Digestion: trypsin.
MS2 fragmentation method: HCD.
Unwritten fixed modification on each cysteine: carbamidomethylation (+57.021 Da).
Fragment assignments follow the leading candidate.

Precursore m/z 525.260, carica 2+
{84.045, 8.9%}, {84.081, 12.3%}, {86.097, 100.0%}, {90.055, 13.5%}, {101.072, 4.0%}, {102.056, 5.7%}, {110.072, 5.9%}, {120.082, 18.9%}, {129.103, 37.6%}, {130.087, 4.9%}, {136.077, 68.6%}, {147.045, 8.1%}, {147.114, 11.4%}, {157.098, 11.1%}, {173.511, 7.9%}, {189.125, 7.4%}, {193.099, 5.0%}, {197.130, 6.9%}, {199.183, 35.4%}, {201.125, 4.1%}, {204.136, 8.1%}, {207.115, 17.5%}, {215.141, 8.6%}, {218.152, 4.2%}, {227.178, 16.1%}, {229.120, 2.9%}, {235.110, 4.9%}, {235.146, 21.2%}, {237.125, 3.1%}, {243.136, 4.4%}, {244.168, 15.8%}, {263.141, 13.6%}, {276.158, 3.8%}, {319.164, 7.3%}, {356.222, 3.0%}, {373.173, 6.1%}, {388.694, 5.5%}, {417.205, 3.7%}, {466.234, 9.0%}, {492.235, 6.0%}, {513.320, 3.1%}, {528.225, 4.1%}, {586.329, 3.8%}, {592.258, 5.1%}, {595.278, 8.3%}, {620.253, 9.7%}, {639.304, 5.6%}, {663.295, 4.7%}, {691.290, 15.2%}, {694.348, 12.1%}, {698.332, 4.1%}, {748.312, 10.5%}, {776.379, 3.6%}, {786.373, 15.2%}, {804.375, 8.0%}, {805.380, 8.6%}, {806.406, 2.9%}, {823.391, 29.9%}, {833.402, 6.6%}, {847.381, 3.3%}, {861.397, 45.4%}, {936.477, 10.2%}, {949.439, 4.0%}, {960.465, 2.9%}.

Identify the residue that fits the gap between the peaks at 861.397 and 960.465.
The observed gap, 99.068, agrees with the residue mass of valine (V), 99.068.

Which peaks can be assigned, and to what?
{"86.10": "imm(L/I)", "90.06": "y1", "110.07": "imm(H)", "120.08": "imm(F)", "136.08": "imm(Y)", "189.13": "y2", "193.10": "a2", "592.26": "a5", "620.25": "b5", "663.30": "a6", "691.29": "b6", "776.38": "a7", "804.38": "b7", "833.40": "a8", "861.40": "b8", "960.47": "b9"}

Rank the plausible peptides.
1. YGDHFAIGVA (high)